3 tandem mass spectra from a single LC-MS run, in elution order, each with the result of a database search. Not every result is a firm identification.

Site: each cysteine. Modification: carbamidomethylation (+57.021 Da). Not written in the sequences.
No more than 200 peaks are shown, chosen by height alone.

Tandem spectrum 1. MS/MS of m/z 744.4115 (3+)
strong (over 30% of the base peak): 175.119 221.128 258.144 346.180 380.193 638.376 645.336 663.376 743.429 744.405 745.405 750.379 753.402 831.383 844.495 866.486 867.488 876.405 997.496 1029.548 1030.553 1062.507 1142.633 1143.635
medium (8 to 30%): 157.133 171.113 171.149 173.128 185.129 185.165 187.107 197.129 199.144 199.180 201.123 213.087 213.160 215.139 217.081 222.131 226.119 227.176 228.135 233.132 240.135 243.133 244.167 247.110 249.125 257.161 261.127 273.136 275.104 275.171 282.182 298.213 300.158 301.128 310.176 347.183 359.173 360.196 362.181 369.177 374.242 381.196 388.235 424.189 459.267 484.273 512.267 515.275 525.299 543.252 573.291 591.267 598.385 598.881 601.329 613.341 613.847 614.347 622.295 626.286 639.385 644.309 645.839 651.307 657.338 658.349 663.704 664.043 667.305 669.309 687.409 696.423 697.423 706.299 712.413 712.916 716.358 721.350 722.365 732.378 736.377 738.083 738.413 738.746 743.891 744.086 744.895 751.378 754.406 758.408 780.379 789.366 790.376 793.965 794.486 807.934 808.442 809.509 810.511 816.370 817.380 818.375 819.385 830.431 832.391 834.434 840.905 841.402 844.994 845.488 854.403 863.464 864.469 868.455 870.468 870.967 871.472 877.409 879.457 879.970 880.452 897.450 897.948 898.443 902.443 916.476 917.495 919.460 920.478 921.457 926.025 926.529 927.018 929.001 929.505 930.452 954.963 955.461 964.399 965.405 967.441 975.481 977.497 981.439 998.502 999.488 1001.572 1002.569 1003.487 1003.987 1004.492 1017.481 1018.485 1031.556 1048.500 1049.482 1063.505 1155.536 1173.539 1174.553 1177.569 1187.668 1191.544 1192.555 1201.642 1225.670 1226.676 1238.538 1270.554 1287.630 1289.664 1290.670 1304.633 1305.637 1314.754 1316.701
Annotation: 275.17 is y2 +QK; 374.24 is y3 +V; 598.39 is y11++; 793.97 is y14++ +YLD; 844.50 is y15++ +T; 926.03 is y16++ +Y; 243.13 is b2 +EL; 380.19 is b3 +H; 543.25 is b4 +Y; 644.31 is b5 +T; 879.46 is b15++; 929.00 is b16++ +V; 257.16 is y2-H2O; 258.14 is y2-NH3; 917.50 is y16-NH3++; 362.18 is b3-H2O; 626.29 is b5-H2O; 789.37 is b6-H2O; 902.44 is b7-H2O; 1017.48 is b8-H2O; 870.47 is b15-H2O++; 920.48 is b16-NH3++; 215.14 is a2; 738.08 is p-H2O+++; 738.41 is p-NH3+++; 381.20 is b3 isotope; 598.88 is y11++ isotope; 738.75 is p-NH3+++ isotope; 790.38 is b6-H2O isotope; 844.99 is y15++ isotope; 845.49 is y15++ 2nd isotope; 870.97 is b15-H2O++ isotope; 871.47 is b15-H2O++ 2nd isotope; 926.53 is y16++ isotope; 929.51 is b16++ isotope; 1018.49 is b8-H2O isotope
Best hit: ELHYTYLDTIGRPVVVVQK isolated at M+1
ID confidence: tentative
Next best: none found
Observed mass: 2230.213 Da (M+1 peak)

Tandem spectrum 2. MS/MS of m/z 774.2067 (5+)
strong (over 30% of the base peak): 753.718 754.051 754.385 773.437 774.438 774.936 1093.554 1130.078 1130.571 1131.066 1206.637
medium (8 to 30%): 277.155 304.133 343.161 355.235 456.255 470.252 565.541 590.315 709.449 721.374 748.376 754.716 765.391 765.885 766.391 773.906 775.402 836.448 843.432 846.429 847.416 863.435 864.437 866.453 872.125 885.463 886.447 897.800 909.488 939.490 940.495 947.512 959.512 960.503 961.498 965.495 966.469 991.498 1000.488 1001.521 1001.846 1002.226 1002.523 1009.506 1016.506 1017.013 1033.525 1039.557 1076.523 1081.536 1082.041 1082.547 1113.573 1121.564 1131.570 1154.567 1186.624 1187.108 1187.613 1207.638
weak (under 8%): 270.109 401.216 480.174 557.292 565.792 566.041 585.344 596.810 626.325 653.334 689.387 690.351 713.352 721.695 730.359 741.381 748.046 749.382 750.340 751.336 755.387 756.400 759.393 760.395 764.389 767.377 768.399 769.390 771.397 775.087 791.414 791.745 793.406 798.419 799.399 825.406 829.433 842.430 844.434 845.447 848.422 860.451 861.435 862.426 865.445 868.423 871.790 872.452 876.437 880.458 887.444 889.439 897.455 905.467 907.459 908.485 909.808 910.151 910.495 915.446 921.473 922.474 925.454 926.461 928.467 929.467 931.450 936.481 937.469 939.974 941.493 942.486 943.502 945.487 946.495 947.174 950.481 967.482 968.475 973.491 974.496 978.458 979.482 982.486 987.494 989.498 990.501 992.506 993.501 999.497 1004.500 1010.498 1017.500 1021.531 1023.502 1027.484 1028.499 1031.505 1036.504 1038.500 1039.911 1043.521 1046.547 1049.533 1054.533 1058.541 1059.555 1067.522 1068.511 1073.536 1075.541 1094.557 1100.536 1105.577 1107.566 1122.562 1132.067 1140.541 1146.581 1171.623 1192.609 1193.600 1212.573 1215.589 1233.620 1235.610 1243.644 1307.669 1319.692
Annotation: 401.22 is y3 +PER; 885.46 is y8; 1000.49 is y9 +D; 1113.57 is y10 +L; 557.29 is y10++; 690.35 is y12++ +EH; 925.45 is y16++; 989.50 is y17++ +K; 1081.54 is y19++ +PS; 721.37 is y19+++; 1130.08 is y20++ +P; 753.72 is y20+++; 1186.62 is y21++ +L; 791.41 is y21+++; 871.79 is y23+++ +QL; 909.49 is y24+++ +I; 947.17 is y25+++ +L; 1001.52 is y26+++ +Y; 751.34 is b7; 1027.48 is b9 +IY; 1140.54 is b10 +L; 868.42 is y8-NH3; 982.49 is y9-H2O; 1233.62 is y11-NH3; 1121.56 is y20-NH3++; 343.16 is int. LDN; 355.24 is int. LIQ; 480.17 is int. DSNY; 754.05 is y20+++ isotope; 754.39 is y20+++ 2nd isotope; 754.72 is y20+++ 3rd isotope; 791.75 is y21+++ isotope; 872.13 is y23+++ isotope; 872.45 is y23+++ 2nd isotope; 947.51 is y25+++ isotope; 1082.04 is y19++ isotope; 1082.55 is y19++ 2nd isotope; 1130.57 is y20++ isotope; 1131.07 is y20++ 2nd isotope; 1131.57 is y20++ 3rd isotope
Best hit: ATVDSNYIYLIQLLPPSKEEVLEHLDNNGAKPER isolated at M+1
ID confidence: fairly confident
Next best: none found
Elemental formula: C172H273N45O56
Observed mass: 3865.997 Da (M+1 peak)

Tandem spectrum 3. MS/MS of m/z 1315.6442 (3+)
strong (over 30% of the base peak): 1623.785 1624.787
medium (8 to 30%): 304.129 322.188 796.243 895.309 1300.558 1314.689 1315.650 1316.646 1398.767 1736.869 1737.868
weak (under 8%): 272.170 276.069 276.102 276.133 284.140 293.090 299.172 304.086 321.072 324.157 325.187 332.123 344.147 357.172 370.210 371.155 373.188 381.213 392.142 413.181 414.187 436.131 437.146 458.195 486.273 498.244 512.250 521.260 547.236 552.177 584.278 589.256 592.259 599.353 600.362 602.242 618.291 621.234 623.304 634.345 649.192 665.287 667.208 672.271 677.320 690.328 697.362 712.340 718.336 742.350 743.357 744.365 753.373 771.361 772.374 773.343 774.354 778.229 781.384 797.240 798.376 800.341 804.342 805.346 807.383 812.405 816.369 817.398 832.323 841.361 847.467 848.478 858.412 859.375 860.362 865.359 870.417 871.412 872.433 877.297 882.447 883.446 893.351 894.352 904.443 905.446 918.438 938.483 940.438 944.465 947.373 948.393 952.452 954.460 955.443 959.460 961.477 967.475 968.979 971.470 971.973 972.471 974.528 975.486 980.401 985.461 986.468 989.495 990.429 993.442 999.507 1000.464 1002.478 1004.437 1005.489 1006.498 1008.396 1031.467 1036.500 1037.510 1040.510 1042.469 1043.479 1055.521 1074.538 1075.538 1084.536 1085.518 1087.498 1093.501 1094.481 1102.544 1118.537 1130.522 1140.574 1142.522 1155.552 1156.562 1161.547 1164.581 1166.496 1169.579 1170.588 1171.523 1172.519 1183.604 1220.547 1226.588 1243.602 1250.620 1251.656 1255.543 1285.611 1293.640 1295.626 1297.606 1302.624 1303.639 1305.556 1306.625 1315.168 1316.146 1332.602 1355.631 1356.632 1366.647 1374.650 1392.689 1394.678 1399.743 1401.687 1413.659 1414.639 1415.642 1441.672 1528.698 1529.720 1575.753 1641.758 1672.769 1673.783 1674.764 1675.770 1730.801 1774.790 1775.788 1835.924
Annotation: 498.24 is y4; 771.36 is y6 +CL; 870.42 is y7 +V; 985.46 is y8 +D; 1084.54 is y9 +V; 1155.55 is y10 +A; 1226.59 is y11 +A; 1355.63 is y12 +E; 1674.76 is y15 +GN(+0.98)F; 1672.77 is y31++; 486.27 is b4; 599.35 is b5 +I; 1142.52 is b10; 1243.60 is b11 +T; 1415.64 is b13 +DG; 1528.70 is b14 +L; 743.36 is y13-NH3++; 1392.69 is y26-NH3++; 1623.79 is b15-H2O; 322.19 is int. LHA; 373.19 is int. PFQ; 392.14 is int. N(+0.98)FE; 600.36 is b5 isotope; 986.47 is y8 isotope; 1156.56 is y10 isotope; 1356.63 is y12 isotope; 1624.79 is b15-H2O isotope; 1675.77 is y15 isotope
Best hit: LPFQIPTDDDTDGLITQALLTGN(+0.98)FEAAVDVCLHADR isolated at M+2
ID confidence: tentative
Next best: LPFQIPTDDDTDGLITQALLTGNFEAAVDVCLHADR isolated at M+3 (doubtful); LPFQIPTDDDTDGLITQ(+0.98)ALLTGNFEAAVDVCLHADR isolated at M+2 (doubtful)
Deamidation and a 13C precursor both add about 1 Da.
Observed mass: 3943.911 Da (M+2 peak)

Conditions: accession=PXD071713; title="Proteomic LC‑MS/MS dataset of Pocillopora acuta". Taxonomy: Pocillopora acuta. Experimental condition: material: whole larvae (pool of 10); time: stage 4 settler. Proteolytic enzyme: trypsin. Fragmentation by HCD; spectra measured on Q Exactive HF.